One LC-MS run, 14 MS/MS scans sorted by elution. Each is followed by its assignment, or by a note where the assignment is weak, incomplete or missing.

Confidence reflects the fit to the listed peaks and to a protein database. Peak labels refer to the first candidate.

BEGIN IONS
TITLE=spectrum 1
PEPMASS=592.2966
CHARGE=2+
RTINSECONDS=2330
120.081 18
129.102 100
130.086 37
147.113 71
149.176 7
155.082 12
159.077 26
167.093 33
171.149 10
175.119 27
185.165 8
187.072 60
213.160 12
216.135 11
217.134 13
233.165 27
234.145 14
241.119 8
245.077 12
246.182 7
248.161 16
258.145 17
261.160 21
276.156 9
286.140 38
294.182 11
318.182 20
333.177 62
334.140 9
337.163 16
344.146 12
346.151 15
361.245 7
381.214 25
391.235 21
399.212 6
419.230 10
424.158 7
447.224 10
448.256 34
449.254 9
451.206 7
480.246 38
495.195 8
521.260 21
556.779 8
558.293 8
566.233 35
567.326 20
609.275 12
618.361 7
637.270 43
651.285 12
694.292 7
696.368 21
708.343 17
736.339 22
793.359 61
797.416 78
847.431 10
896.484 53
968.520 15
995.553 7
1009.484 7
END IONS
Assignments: -
Match: no confident match

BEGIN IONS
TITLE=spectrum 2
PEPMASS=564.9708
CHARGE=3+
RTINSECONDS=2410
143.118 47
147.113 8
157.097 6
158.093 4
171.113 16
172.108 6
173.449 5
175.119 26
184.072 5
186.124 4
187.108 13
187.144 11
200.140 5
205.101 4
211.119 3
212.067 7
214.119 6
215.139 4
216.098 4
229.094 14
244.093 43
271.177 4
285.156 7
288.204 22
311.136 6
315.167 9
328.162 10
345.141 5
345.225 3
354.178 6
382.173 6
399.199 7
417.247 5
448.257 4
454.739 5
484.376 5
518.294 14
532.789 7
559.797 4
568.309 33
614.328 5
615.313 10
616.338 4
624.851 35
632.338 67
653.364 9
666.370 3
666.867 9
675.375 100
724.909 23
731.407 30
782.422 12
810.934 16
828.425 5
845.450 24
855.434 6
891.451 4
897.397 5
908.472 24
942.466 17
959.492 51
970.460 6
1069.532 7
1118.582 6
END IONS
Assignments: {"y(1) +R": 175.12, "y(2) +L": 288.20, "y(3) +G": 345.23, "y(8)": 908.47, "y(8)²⁺": 454.74, "y(9)²⁺ +R": 532.79, "y(10)²⁺ +A": 568.31, "y(11)²⁺ +I": 624.85, "y(12)²⁺ +T": 675.38, "y(13)²⁺ +V": 724.91, "y(14)²⁺ +D": 782.42, "y(15)²⁺ +G": 810.93, "b(3) +AGD": 244.09, "y(1)-NH3": 158.09, "y(2)-NH3": 271.18, "y(8)-NH3": 891.45, "y(10)-NH3": 1118.58, "y(10)-NH3²⁺": 559.80, "y(11)-NH3²⁺": 616.34, "y(12)-H2O²⁺": 666.37, "y(12)-NH3²⁺": 666.87, "a(3)": 216.10, "internal-GL-CO": 143.12, "internal-GL": 171.11, "internal-TI-CO": 187.14, "internal-TI": 215.14}
Match: AGDVTIARPNQSHGLR selected as M+1, 99%
Modifications: none; Protein: Cupin domain protein (pmi, D5RFS1)

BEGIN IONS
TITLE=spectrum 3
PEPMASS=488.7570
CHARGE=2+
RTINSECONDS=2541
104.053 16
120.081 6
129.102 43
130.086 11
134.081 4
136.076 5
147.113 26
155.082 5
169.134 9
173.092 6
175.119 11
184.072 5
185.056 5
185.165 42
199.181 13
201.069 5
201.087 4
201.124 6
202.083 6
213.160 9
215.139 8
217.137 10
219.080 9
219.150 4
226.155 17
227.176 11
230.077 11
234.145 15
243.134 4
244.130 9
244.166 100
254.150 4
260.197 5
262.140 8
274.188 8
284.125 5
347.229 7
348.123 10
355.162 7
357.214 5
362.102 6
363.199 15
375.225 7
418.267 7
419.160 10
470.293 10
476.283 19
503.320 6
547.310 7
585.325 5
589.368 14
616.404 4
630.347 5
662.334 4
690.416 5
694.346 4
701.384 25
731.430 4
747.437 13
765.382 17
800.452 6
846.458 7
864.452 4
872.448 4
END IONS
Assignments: {"y(1) +R": 175.12, "y(3) +ST": 363.20, "y(4) +I": 476.28, "y(5) +L": 589.37, "y(6) +T": 690.42, "y(7) +G": 747.44, "b(2) +NN[Deamidated]": 230.08, "a(2)": 202.08}
Match: NN[Deamidated]GTLISTR, 75%; N[Deamidated]NGTLISTR, 10%; NN[Deamidated]GTILSTR, 5%
Protein: Outer membrane autotransporter barrel domain protein (HMPREF0397_0489, D5RBA4)

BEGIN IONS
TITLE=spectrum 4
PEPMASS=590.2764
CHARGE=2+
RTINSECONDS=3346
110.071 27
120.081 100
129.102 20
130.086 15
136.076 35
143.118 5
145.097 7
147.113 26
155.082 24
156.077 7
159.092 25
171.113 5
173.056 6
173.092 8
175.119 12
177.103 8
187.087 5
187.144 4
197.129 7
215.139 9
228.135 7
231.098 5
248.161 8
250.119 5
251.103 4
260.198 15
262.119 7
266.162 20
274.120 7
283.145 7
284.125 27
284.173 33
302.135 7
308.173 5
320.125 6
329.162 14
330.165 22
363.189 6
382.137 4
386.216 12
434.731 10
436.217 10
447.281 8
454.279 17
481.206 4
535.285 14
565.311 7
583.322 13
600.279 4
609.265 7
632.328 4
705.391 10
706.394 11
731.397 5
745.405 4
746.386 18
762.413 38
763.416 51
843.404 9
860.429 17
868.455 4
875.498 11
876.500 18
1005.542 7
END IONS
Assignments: {"y(1) +K": 147.11, "y(2) +H": 284.17, "y(4) +GI": 454.28, "y(5) +E": 583.32, "y(6) +Y": 746.39, "y(7) +N": 860.43, "b(2) +N[Deamidated]G": 173.06, "b(3) +F": 320.13, "y(1)-H2O": 129.10, "y(1)-NH3": 130.09, "y(2)-H2O": 266.16, "y(5)-H2O": 565.31, "y(7)-NH3": 843.40, "internal-GIH": 308.17, "imm. H": 110.07, "imm. F": 120.08, "imm. Y": 136.08}
Match: N[Deamidated]GFNYEGIHK, 98%
Modifications: deamidation on N1; Protein: Uncharacterized protein (HMPREF0397_0701, D5RBW6)

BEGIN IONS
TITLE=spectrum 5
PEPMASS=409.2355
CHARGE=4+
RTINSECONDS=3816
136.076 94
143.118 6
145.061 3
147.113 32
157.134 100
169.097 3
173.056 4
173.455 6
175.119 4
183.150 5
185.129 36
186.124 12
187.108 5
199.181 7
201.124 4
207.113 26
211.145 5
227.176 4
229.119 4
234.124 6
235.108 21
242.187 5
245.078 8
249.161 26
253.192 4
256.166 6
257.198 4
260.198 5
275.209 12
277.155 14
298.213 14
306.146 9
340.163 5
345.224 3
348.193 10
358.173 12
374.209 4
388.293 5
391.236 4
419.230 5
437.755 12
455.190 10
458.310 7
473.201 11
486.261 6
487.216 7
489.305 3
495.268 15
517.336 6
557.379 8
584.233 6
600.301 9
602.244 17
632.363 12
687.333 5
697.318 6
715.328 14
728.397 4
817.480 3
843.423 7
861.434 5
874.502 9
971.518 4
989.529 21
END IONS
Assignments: {"y(1) +K": 147.11, "y(2) +K": 275.21, "y(3) +L": 388.29, "y(4) +E": 517.34, "y(5) +D": 632.36, "y(7) +GK": 817.48, "y(8) +G": 874.50, "y(8)²⁺": 437.76, "y(9) +N[Deamidated]": 989.53, "y(9)²⁺": 495.27, "b(2) +AL": 185.13, "b(3) +L": 298.21, "y(2)-H2O": 257.20, "y(9)-H2O": 971.52, "y(9)-H2O²⁺": 486.26, "a(2)": 157.13, "internal-N[Deamidated]G-CO": 145.06, "internal-N[Deamidated]G": 173.06, "internal-GK": 186.12, "internal-LL-CO": 199.18, "internal-IN[Deamidated]-CO": 201.12, "internal-YA-CO": 207.11, "internal-LL": 227.18, "internal-IN[Deamidated]": 229.12, "internal-YA": 235.11, "internal-LK": 242.19, "internal-DE": 245.08, "internal-LY-CO": 249.16, "internal-LY": 277.16, "internal-LYA": 348.19, "internal-N[Deamidated]GGK": 358.17, "imm. Y": 136.08}
Match: ALLYAIN[Deamidated]GGKDELKK, 90%
Modifications: deamidation on N7; Protein: Formate acetyltransferase (pflB, D5RDZ7)

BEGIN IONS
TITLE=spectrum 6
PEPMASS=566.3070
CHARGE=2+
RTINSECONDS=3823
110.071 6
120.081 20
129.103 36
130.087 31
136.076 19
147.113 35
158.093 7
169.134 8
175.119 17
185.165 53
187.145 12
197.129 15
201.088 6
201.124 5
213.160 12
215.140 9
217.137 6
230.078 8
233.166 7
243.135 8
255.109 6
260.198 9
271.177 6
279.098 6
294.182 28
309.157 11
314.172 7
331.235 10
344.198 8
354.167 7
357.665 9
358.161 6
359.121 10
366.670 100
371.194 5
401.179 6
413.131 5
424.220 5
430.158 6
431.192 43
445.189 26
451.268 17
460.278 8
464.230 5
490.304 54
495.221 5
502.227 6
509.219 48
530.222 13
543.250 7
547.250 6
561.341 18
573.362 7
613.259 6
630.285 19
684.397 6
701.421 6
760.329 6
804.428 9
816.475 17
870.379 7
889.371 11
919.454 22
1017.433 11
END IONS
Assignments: {"y(1) +K": 147.11, "y(2) +F": 294.18, "y(4) +PV": 490.30, "y(5) +A": 561.34, "y(7) +NE": 804.43, "y(8) +N[Deamidated]": 919.45, "b(2) +VL": 213.16, "y(1)-H2O": 129.10, "y(1)-NH3": 130.09, "b(4)-H2O": 424.22, "a(2)": 185.17, "internal-PVF": 344.20, "internal-N[Deamidated]NE": 359.12, "internal-N[Deamidated]NEA": 430.16, "imm. F": 120.08}
Match: VLN[Deamidated]NEAPVFK, 95%
Modifications: deamidation on N3; Protein: Phosphoenolpyruvate-dependent sugar phosphotransferase system, EIIA 2 (fruA, D5RB98)

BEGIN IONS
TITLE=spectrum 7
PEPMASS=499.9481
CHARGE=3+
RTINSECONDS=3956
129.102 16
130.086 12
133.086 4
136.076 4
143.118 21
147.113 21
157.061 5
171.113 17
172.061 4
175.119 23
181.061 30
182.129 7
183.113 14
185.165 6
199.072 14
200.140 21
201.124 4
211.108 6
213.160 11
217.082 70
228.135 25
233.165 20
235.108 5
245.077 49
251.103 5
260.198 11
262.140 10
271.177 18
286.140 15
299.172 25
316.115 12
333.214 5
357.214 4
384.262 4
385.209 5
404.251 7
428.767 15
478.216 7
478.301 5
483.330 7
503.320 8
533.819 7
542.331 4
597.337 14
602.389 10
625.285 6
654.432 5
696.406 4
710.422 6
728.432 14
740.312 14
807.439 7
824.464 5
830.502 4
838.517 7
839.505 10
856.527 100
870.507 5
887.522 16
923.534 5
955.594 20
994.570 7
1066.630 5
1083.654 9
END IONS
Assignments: {"y(1) +K": 147.11, "y(2) +I": 260.20, "y(7)": 856.53, "y(7)²⁺": 428.77, "y(8) +V": 955.59, "y(8)²⁺": 478.30, "y(9) +Q": 1083.65, "y(9)²⁺": 542.33, "b(2) +DE": 245.08, "b(3) +A": 316.12, "y(1)-H2O": 129.10, "y(1)-NH3": 130.09, "y(7)-H2O": 838.52, "y(7)-NH3": 839.51, "y(9)-NH3": 1066.63, "y(9)-NH3²⁺": 533.82, "b(6)-NH3": 625.29, "a(2)": 217.08, "internal-AV-CO": 143.12, "internal-AV": 171.11, "internal-VQ-CO": 200.14, "internal-VQ": 228.14, "internal-AVQ": 299.17, "internal-PLRTE": 597.34, "internal-PLRTEI": 710.42}
Match: DEAVQVPLRTEIK, 99%
Modifications: none; Protein: Outer membrane autotransporter barrel domain protein (HMPREF0397_1639, D5REK4)

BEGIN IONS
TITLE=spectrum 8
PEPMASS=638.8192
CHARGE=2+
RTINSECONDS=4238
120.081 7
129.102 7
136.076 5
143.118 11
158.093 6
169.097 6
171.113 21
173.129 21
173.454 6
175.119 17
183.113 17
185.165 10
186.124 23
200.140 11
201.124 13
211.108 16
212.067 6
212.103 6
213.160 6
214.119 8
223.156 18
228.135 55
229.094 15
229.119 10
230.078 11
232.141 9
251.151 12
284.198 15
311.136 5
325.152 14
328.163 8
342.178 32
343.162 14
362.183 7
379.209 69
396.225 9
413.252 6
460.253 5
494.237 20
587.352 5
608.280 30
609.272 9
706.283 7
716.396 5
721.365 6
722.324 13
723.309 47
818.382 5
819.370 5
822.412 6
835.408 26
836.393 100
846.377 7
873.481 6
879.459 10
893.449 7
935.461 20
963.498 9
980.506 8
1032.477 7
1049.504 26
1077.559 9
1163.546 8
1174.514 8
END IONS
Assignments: {"y(1) +R": 175.12, "y(2) +G": 232.14, "y(3) +F": 379.21, "y(4) +D": 494.24, "y(5) +N": 608.28, "y(6) +N[Deamidated]": 723.31, "y(7) +L": 836.39, "y(8) +V": 935.46, "y(9) +N": 1049.50, "y(10) +N": 1163.55, "b(2) +LN": 228.14, "b(3) +N": 342.18, "y(1)-NH3": 158.09, "y(3)-NH3": 362.18, "y(6)-NH3": 706.28, "y(7)-H2O": 818.38, "y(7)-NH3": 819.37, "y(9)-NH3": 1032.48, "b(2)-NH3": 211.11, "b(3)-NH3": 325.15, "a(2)": 200.14, "internal-VL-CO": 185.17, "internal-NV-CO": 186.12, "internal-LN[Deamidated]-CO": 201.12, "internal-VL": 213.16, "internal-NV": 214.12, "internal-NN": 229.09, "internal-LN[Deamidated]": 229.12, "internal-N[Deamidated]N": 230.08, "internal-NNV": 328.16, "internal-LN[Deamidated]N": 343.16, "imm. F": 120.08}
Match: LNNVLN[Deamidated]NDFGR, 65%; LNNVLNN[Deamidated]DFGR, 30%
Protein: Asparagine--tRNA ligase (asnS, Q8RH70)

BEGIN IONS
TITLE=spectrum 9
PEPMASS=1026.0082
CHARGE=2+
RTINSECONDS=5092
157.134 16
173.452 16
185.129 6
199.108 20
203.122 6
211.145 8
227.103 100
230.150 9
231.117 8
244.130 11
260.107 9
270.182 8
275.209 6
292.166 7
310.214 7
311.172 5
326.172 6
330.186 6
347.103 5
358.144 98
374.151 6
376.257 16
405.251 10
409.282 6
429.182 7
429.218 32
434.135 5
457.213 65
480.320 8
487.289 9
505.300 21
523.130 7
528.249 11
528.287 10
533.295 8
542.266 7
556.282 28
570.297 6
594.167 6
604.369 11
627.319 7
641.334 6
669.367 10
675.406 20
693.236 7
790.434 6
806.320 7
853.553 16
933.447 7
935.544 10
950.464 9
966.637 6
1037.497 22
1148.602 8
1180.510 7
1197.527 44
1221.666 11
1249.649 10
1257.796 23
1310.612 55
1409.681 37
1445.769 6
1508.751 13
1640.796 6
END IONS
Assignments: {"y(2) +KK": 275.21, "y(3) +T": 376.26, "y(4) +E": 505.30, "y(5) +V": 604.37, "y(6) +A": 675.41, "y(7) +D": 790.43, "y(8) +C[Carbamidomethyl]": 950.46, "y(9) +S": 1037.50, "y(10) +C[Carbamidomethyl]": 1197.53, "y(11) +L": 1310.61, "y(12) +V": 1409.68, "y(13) +V": 1508.75, "y(16)²⁺ +PEM": 933.45, "b(2) +AI": 185.13, "b(5) +PEM": 542.27, "b(6) +V": 641.33, "y(4)-H2O": 487.29, "y(10)-NH3": 1180.51, "a(2)": 157.13, "internal-MVV": 330.19, "internal-C[Carbamidomethyl]DA": 347.10, "internal-PEM": 358.14, "internal-SC[Carbamidomethyl]DA": 434.14, "internal-PEMV": 457.21, "internal-C[Carbamidomethyl]SC[Carbamidomethyl]D": 523.13, "internal-PEMVV": 556.28, "internal-PEMVVL": 669.37}
Match: AIPEMVVLC[Carbamidomethyl]SC[Carbamidomethyl]DAVETKK selected as M+1, 99%
Modifications: carbamidomethylation on C9 and carbamidomethylation on C11; Protein: Transketolase, pyridine binding domain protein (tkt2, D5RFZ1)

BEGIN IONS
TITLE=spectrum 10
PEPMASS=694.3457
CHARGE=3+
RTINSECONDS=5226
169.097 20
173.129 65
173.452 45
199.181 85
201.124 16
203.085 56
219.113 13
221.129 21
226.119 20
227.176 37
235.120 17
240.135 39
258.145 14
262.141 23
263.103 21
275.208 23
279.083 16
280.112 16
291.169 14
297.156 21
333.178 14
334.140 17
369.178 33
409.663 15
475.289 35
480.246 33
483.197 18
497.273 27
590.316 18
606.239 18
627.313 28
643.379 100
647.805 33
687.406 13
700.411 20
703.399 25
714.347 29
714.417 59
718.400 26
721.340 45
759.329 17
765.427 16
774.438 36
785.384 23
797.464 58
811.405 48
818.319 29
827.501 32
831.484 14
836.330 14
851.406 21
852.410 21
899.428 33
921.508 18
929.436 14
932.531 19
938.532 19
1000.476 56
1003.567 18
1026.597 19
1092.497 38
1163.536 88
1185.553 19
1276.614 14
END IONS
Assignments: {"y(2) +KK": 275.21, "y(4) +AE": 475.29, "y(6) +PA": 643.38, "y(7) +A": 714.42, "y(8) +L": 827.50, "y(10) +AQ": 1026.60, "b(2) +M[Oxidation]M": 279.08, "b(6)": 606.24, "b(8) +ET": 836.33, "y(9)-NH3": 938.53, "b(8)-H2O": 818.32}
Match: M[Oxidation]MGGNVETFAAQLAPAAEKK selected as M+1, 55%; MM[Oxidation]GGNVETFAAQLAPAAEKK selected as M+1, 35%
Protein: Trigger factor (tig, Q8R5Z2)

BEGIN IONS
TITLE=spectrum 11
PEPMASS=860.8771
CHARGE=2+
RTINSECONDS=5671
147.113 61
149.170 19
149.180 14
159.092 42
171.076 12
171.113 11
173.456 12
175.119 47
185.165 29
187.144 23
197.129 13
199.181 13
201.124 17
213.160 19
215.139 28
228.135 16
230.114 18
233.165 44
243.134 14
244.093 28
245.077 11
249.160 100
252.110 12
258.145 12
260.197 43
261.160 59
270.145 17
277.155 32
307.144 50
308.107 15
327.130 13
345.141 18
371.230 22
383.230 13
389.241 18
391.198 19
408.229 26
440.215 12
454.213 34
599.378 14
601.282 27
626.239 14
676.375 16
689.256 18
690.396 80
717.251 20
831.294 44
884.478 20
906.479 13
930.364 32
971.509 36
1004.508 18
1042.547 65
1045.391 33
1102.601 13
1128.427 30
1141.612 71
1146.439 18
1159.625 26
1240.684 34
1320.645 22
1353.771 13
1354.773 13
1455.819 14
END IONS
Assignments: {"y(1) +K": 147.11, "y(2) +L": 260.20, "y(3) +E": 389.24, "y(5) +TW": 676.38, "y(8) +NVD": 1004.51, "b(5)": 717.25, "b(6) +N": 831.29, "b(7) +V": 930.36, "b(8) +D": 1045.39, "b(9) +T": 1146.44, "y(3)-H2O": 371.23, "b(9)-H2O": 1128.43, "a(5)": 689.26, "imm. W": 159.09}
Match: C[Pyro-carbamidomethyl]LYC[Carbamidomethyl]HNVDTWELK, 70%; another sequence or form, 30%

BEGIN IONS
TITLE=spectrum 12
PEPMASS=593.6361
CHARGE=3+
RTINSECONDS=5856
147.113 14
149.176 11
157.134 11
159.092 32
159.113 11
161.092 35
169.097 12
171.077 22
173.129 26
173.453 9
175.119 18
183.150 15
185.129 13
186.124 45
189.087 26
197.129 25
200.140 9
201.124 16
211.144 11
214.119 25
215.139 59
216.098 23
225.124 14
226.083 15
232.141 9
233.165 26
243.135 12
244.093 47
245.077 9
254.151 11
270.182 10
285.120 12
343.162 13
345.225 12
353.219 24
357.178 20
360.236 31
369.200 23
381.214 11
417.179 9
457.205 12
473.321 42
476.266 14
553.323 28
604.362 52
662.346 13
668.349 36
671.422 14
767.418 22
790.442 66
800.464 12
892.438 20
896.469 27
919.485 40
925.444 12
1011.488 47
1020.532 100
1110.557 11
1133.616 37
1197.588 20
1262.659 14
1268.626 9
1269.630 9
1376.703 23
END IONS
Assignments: {"y(1) +K": 147.11, "y(3) +GR": 360.24, "y(4) +I": 473.32, "y(5) +M": 604.36, "y(6) +W": 790.44, "y(7) +E": 919.49, "y(8) +T": 1020.53, "y(9) +I": 1133.62, "y(10) +E": 1262.66, "y(11) +N": 1376.70, "b(2) +ST": 189.09, "b(2)-H2O": 171.08, "b(3)-H2O": 285.12, "a(2)": 161.09, "internal-VNE": 343.16, "internal-NEI": 357.18, "internal-TEW": 417.18, "internal-NVNE": 457.21, "imm. W": 159.09}
Match: STNVNEITEWMIGRK selected as M+1, 99%
Modifications: none; Protein: ABC transporter, ATP-binding protein (rbsA, D5RDK3)

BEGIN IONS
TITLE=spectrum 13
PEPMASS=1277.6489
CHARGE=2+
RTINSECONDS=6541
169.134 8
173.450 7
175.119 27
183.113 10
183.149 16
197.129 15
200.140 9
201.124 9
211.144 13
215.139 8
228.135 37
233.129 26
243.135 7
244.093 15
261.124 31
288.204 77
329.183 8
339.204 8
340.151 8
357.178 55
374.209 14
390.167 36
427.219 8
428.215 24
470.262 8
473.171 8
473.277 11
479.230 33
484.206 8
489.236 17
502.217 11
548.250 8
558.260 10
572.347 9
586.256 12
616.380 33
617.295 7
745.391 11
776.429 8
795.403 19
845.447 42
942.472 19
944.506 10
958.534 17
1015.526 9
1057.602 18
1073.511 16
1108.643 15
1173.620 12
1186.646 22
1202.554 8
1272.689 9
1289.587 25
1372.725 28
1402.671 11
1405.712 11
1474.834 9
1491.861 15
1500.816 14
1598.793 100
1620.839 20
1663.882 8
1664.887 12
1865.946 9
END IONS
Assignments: {"y(1) +R": 175.12, "y(5)": 616.38, "y(7) +ND": 845.45, "y(8) +L": 958.53, "y(9) +V": 1057.60, "y(10) +E": 1186.65, "y(11) +W": 1372.73, "y(12) +K": 1500.82, "y(13) +Y": 1663.88, "y(15) +SD": 1865.95, "b(2) +IN": 228.14, "b(3) +E": 357.18, "b(4) +L": 470.26, "b(3)-NH3": 340.15, "a(2)": 200.14, "a(3)": 329.18, "internal-NELA": 428.22, "y(13)+i": 1664.89}
Match: INELAFSDYKWEVLNDNLITR selected as M+1, 99%
Modifications: none; Protein: von Willebrand factor type A domain protein (HMPREF0397_0220, D5RAI5)

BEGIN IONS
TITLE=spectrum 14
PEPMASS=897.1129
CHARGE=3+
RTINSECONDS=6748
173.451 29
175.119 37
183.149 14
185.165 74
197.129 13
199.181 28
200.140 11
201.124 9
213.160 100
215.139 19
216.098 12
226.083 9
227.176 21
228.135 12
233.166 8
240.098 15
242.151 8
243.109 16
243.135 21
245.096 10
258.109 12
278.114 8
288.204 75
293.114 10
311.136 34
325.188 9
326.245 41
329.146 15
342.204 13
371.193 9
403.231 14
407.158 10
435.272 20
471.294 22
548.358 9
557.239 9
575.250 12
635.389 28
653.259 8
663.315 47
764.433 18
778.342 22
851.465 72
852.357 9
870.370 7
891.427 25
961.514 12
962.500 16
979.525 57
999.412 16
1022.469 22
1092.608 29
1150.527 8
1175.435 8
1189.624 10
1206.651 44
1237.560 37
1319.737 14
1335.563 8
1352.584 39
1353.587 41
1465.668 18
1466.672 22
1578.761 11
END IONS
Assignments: {"y(1) +R": 175.12, "y(2) +I": 288.20, "y(3) +F": 435.27, "y(4) +L": 548.36, "y(5) +S": 635.39, "y(6) +E": 764.43, "y(7) +S": 851.47, "y(8) +Q": 979.53, "y(9) +L": 1092.61, "y(10) +N": 1206.65, "y(11) +L": 1319.74, "b(3) +EAQ": 329.15, "b(7)": 870.37, "b(8) +E": 999.41, "y(8)-H2O": 961.51, "y(8)-NH3": 962.50, "y(10)-NH3": 1189.62, "b(3)-H2O": 311.14, "b(5)-H2O": 575.25, "b(7)-H2O": 852.36, "internal-LN-CO": 200.14, "internal-SL": 201.12, "internal-EI-CO": 215.14, "internal-TN": 216.10, "internal-LN": 228.14, "internal-EQ-H2O": 240.10, "internal-QL": 242.15, "internal-EI": 243.14, "internal-EQ": 258.11, "internal-NY": 278.11, "internal-YE": 293.11, "internal-IEQ": 371.19, "internal-NYE": 407.16}
Match: EAQYTNYEIEQLNLQSESLFIR selected as M+1, 95%
Modifications: none; Protein: peptidylprolyl isomerase (HMPREF0397_1431, D5RDZ6)

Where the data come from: Origin (species): Fusobacterium nucleatum subsp. nucleatum ATCC 23726. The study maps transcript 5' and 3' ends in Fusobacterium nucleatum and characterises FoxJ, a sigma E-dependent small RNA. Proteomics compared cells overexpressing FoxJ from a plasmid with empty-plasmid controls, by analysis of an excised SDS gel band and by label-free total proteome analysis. The sample: strain: ATCC 23726; material: cells; genome: NZ_CP028109.1. Protein cleavage by trypsin. Mass spectrometer Orbitrap Fusion, fragmentation HCD.